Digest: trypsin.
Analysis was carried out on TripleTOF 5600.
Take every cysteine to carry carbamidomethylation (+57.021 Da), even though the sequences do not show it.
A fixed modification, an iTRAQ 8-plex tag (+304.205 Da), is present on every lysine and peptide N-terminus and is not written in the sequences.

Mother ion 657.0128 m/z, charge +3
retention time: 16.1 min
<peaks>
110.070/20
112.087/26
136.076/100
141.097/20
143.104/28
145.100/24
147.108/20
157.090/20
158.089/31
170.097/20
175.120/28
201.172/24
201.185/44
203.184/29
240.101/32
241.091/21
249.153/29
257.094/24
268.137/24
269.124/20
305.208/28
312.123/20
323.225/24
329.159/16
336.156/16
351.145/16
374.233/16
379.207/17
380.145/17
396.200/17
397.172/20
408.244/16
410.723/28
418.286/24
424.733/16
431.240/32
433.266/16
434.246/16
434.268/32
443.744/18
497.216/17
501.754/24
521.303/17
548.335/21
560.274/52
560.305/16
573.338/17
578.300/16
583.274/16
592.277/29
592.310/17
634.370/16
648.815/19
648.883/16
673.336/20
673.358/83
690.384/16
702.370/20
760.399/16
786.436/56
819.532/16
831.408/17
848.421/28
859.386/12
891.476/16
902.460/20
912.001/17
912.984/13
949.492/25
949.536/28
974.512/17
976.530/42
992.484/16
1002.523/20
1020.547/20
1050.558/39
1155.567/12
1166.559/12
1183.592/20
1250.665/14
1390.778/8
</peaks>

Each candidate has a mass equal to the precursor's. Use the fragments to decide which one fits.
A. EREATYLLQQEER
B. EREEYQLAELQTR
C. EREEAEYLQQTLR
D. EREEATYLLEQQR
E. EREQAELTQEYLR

Choice D, EREEATYLLEQQR.

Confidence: high
Peak assignments: imm R-NH3 (112.087); imm Y (136.076); y1+ (175.120); internal-ATY (336.156); y3+ (431.240); b6-H2O++ (501.754); y4+ (560.274); b2-NH3+ (573.338); y5+ (673.358); b3-NH3+ (702.370); y6+ (786.436); b4-NH3+ (831.408); b5-NH3+ (902.460); y7+ (949.492); b6-H2O+ (1002.523); y8+ (1050.558); b7-NH3+ (1166.559); b7+ (1183.592)